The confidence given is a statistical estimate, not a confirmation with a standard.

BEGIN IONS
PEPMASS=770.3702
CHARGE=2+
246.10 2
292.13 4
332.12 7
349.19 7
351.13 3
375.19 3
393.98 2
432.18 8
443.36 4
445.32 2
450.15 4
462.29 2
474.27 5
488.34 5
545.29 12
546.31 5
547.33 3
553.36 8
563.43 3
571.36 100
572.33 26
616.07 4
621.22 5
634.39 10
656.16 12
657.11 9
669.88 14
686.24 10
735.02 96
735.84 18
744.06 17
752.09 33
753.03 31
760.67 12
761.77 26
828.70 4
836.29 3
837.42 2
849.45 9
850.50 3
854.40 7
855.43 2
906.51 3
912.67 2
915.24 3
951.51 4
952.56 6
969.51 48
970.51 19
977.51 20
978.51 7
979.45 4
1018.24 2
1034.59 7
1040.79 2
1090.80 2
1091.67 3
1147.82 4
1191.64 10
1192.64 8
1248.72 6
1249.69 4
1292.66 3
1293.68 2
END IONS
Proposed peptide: [Carbamidomethyl]-YQTIQYDPPETK
Conf.: 70%
Fragment annotation:
474.27	y4
571.36	y5
686.24	y6
849.45	y7
977.51	y8
1191.64	y10
349.19	b2
450.15	b3
563.43	b4
854.40	b6
969.51	b7
1292.66	b10
553.36	y5-H2O
332.12	b2-NH3
432.18	b3-H2O
545.29	b4-H2O
951.51	b7-H2O
952.56	b7-NH3
572.33	y5 isotope
850.50	y7 isotope
855.43	b6 isotope
970.51	b7 isotope
978.51	y8 isotope
1192.64	y10 isotope
1293.68	b10 isotope

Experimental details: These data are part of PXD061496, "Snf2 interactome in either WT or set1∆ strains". The sample originates from Saccharomyces cerevisiae. The study asks whether the histone H3K4 methyltransferase complex SET1C/COMPASS interacts with and methylates the SWI/SNF remodeler subunit Snf2 in vivo. GFP-tagged Snf2 was affinity-purified with GFP nanobodies from wild-type and set1 deletion yeast strains (three biological replicates each, plus untagged controls), and co-purifying proteins and modifications were identified by LC-MS/MS. Sample details: material: Snf2-GFP affinity purification; extract: GFP nanobody pull-down, in-gel trypsin digest. The protease here was trypsin. The instrument used was Orbitrap Fusion. Fragments were measured at unit resolution, so match them within 0.5 m/z.